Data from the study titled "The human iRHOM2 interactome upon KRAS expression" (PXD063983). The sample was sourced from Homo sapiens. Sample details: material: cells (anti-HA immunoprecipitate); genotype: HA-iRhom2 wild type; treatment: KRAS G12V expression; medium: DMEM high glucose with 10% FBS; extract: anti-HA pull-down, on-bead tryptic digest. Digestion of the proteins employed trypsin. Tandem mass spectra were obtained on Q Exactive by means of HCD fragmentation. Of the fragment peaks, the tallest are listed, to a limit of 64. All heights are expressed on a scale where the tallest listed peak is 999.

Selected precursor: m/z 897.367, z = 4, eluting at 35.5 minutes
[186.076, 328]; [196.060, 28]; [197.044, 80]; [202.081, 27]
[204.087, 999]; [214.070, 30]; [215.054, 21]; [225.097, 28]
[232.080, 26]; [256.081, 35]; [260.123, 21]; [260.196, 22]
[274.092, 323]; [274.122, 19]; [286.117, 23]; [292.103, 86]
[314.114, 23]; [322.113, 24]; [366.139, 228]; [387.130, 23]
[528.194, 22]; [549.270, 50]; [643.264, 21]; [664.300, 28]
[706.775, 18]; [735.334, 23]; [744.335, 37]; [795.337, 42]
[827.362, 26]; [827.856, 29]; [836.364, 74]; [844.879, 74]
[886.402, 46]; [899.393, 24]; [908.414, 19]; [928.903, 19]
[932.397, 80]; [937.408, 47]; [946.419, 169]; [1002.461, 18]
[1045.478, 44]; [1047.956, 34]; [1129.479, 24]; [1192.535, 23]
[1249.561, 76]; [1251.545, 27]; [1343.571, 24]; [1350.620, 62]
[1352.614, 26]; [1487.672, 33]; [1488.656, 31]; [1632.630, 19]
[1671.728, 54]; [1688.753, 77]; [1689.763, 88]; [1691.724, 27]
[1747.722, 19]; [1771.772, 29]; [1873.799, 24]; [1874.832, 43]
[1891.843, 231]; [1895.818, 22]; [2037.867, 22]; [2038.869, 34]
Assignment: SN[+1897.6821]HTGFLHMDC[+57.0215]EIK
Assignment confidence: strong
Runners-up: none in contention
PTMs: an N-glycan of composition HexNAc4Hex4Fuc1NeuAc1 on N2 and carbamidomethylation on C11; Explained intensity: 76%; Taxon: Homo sapiens; Measured neutral mass: 3585.439 Da
Peak labels: y2 = 260.196; y4 = 549.270; y5 = 664.300; y6 = 795.337; y7 = 932.397; y8 = 1045.478; y9 = 1192.535; y10 = 1249.561; y11 = 1350.620; y12 = 1487.672; y12^2 = 744.335; b2 = 202.081; y12-H2O^2 = 735.334; b3-NH3 = 322.113; b12-NH3^2 = 706.775; HexNAc-H2O = 186.076; HexNAc = 204.087; NeuAc-H2O = 274.092; NeuAc = 292.103; HexHexNAc = 366.139; Hex2HexNAc = 528.194; Y0^2 = 844.879; Y1^2 = 946.419; Y2^2 = 1047.956; Y0 = 1688.753; Y1 = 1891.843; Y1+Fuc = 2037.867; Y0 M+1 = 1689.763; Y1+Fuc M+1 = 2038.869